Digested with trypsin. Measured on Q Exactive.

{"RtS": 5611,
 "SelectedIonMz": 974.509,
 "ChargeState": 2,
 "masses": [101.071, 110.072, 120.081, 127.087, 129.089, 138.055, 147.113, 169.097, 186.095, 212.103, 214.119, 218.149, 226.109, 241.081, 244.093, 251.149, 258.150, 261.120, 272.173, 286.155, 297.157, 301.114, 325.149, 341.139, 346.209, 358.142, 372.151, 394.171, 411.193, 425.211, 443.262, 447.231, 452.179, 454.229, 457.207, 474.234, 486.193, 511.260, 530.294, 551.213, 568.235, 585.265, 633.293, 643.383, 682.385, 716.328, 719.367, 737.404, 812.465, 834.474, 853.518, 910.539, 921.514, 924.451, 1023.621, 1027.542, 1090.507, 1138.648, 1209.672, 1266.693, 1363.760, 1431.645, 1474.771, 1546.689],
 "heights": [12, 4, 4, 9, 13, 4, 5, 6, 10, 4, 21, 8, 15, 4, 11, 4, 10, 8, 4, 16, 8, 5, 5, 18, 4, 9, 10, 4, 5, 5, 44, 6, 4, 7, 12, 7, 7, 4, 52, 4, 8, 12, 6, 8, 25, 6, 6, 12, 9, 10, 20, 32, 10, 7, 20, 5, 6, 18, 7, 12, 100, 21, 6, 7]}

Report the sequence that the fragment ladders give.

The 2+ precursor at m/z 974.509 corresponds to a neutral mass of 1947.003 Da.

The y-ion series, read from the C-terminus, with a start of 19.018 (water plus a proton):
y1 147.113: +128.095 = K
y2 218.149: +71.036 = A
y3 346.209: +128.060 = Q
y4 443.262: +97.053 = P
y5 530.294: +87.032 = S
y6 643.383: +113.089 = L/I
y8 853.518: +210.135 = a gap, perhaps L/I + P
y9 910.539: +57.021 = G
y10 1023.621: +113.082 = L/I
y11 1138.648: +115.027 = D
y12 1209.672: +71.024 = A
y13 1266.693: +57.021 = G
y14 1363.760: +97.067 = P
Remaining mass between the last y ion and MH+: 584.25 = an unassigned stretch

b series from the N-terminal end, starting value H+ (1.007):
b2 214.119: +213.112 = a gap, perhaps G + R, or N + V
b(n) 457.207: +243.088 = a gap, perhaps D + Q, or E + N, or G + W
b(n) 585.265: +128.058 = Q

Partial sequence: <213.112><243.088>QPGADLG<210.135>LSPQAK. Any L could be I.

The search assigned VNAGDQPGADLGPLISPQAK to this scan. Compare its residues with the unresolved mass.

- VN: calculated 213.111, observed 213.112
- AGD: calculated 243.086, observed 243.088
- PL: calculated 210.137, observed 210.135
Calculated mass 1947.006 Da; observed 1947.003 Da.

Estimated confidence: high
Interpreted peaks: imm Q at 101.071 | y1+ at 147.113 | b2+ at 214.119 | y2+ at 218.149 | int. DQ at 244.093 | int. PQA at 297.157 | int. GDQ at 301.114 | b4-NH3+ at 325.149 | y3+ at 346.209 | int. AGDQ at 372.151 | y4+ at 443.262 | int. PGADL at 454.229 | b5+ at 457.207 | y5+ at 530.294 | b6-NH3+ at 568.235 | b6+ at 585.265 | y6+ at 643.383 | y14++ at 682.385 | y15-H2O++ at 737.404 | y8+ at 853.518 | y9+ at 910.539 | y10+ at 1023.621 | y11+ at 1138.648 | y12+ at 1209.672 | y13+ at 1266.693 | y14+ at 1363.760 | y15-NH3+ at 1474.771